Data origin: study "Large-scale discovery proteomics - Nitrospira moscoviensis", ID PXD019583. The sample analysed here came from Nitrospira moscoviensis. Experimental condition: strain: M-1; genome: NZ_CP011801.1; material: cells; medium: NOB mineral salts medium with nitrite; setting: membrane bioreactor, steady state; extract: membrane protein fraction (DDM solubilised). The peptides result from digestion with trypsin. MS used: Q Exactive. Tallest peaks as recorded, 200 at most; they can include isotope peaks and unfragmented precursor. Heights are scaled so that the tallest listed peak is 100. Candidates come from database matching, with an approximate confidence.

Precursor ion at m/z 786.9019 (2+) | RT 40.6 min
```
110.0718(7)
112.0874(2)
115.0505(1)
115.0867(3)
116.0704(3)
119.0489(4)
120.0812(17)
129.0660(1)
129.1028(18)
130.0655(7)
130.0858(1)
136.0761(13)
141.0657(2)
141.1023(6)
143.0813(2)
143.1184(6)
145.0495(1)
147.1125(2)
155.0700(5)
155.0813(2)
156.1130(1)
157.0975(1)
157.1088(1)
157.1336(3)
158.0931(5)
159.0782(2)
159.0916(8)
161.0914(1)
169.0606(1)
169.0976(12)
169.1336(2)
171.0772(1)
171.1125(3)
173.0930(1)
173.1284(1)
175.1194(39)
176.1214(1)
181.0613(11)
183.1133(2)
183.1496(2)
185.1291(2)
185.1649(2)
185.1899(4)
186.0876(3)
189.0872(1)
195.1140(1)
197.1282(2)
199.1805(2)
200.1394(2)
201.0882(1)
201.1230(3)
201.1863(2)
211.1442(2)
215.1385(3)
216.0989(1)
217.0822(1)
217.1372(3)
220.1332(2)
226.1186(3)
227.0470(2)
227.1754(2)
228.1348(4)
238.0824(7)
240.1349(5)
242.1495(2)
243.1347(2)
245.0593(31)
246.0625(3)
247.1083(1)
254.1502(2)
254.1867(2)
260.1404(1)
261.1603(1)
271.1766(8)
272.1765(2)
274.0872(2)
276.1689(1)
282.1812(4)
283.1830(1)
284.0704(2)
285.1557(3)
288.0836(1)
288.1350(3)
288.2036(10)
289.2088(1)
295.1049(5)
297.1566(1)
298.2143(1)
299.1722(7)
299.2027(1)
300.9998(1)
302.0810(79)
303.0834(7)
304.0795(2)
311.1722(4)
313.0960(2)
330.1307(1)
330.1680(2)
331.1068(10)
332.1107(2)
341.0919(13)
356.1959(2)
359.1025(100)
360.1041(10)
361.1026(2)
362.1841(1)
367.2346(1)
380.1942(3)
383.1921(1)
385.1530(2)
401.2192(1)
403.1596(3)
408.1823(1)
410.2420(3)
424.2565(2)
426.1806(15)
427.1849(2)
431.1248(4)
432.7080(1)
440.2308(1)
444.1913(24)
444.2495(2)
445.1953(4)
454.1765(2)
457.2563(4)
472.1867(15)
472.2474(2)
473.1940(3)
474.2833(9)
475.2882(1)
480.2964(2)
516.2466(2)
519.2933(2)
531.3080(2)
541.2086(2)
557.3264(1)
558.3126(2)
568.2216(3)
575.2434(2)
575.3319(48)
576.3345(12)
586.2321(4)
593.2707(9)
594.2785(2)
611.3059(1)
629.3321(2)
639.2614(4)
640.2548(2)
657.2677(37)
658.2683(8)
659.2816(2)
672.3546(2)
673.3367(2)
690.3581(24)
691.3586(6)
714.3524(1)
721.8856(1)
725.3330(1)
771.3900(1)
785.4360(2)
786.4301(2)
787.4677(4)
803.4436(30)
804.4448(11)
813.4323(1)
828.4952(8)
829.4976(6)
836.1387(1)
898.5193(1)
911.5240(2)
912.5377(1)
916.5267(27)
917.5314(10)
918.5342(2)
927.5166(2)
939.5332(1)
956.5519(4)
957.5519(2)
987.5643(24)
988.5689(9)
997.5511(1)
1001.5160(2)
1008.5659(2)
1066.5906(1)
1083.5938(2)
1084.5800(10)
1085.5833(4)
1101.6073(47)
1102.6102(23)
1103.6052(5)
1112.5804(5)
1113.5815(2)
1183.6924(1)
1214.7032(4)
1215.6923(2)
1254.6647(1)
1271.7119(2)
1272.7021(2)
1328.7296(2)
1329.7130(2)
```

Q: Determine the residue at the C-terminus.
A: Arginine [R].

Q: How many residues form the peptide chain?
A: Residue count: 14.

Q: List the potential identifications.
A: M[Oxidation]N[Ammonia-loss]GGINALLDTWIR
Posterior probability: 90%

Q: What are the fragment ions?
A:
  112.0874 imm R-NH3
  115.0505 GG internal
  143.1184 GI-CO internal
  157.1088 y1-H2O
  157.1336 AL-CO internal
  158.0931 y1-NH3
  159.0916 imm W
  171.1125 GI internal
  175.1194 y1
  176.1214 y1 iso1
  181.0613 b2-CH4SO
  185.1291 AL internal
  186.0876 NA internal
  189.0872 DT-CO internal
  199.1805 LL-CO internal
  200.1394 IN-CO internal
  217.0822 DT internal
  227.0470 b2-H2O
  227.1754 LL internal
  228.1348 IN internal
  238.0824 b3-CH4SO
  245.0593 b2
  246.0625 b2 iso1
  260.1404 TW-CO internal
  271.1766 y2-NH3
  274.0872 a3
  284.0704 b3-H2O
  285.1557 GIN internal
  288.1350 TW internal
  288.2036 y2
  289.2088 y2 iso1
  295.1049 b4-CH4SO
  298.2143 ALL internal
  299.1722 INA internal
  302.0810 b3
  303.0834 b3 iso1
  330.1680 LDT internal
  331.1068 a4
  332.1107 a4 iso1
  341.0919 b4-H2O
  356.1959 GINA internal
  359.1025 b4
  360.1041 b4 iso1
  385.1530 DTW-H2O internal
  401.2192 TWI internal
  403.1596 DTW internal
  444.1913 a5
  445.1953 a5 iso1
  454.1765 b5-H2O
  457.2563 y3-NH3
  472.1867 b5
  473.1940 b5 iso1
  474.2833 y3
  475.2882 y3 iso1
  516.2466 LDTW internal
  557.3264 y4-H2O
  568.2216 b6-H2O
  575.3319 y4
  576.3345 y4 iso1
  586.2321 b6
  593.2707 b7-CH4SO
  594.2785 b7-CH4SO iso1
  639.2614 b7-H2O
  657.2677 b7
  658.2683 b7 iso1
  672.3546 y5-H2O
  673.3367 y5-NH3
  690.3581 y5
  691.3586 y5 iso1
  803.4436 y6
  804.4448 y6 iso1
  898.5193 y7-H2O
  916.5267 y7
  917.5314 y7 iso1
  918.5342 y7 iso2
  987.5643 y8
  988.5689 y8 iso1
  1083.5938 y9-H2O
  1084.5800 y9-NH3
  1085.5833 y9-NH3 iso1
  1101.6073 y9
  1102.6102 y9 iso1
  1103.6052 y9 iso2
  1271.7119 y11
  1328.7296 y12

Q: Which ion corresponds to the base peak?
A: The ion at m/z 359.1025 is b4, corresponding to the first 4 residues (MNGG), charge 1+.

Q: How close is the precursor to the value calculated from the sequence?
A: The calculated m/z equals 786.8956; accordingly, the error equals +8.0 ppm.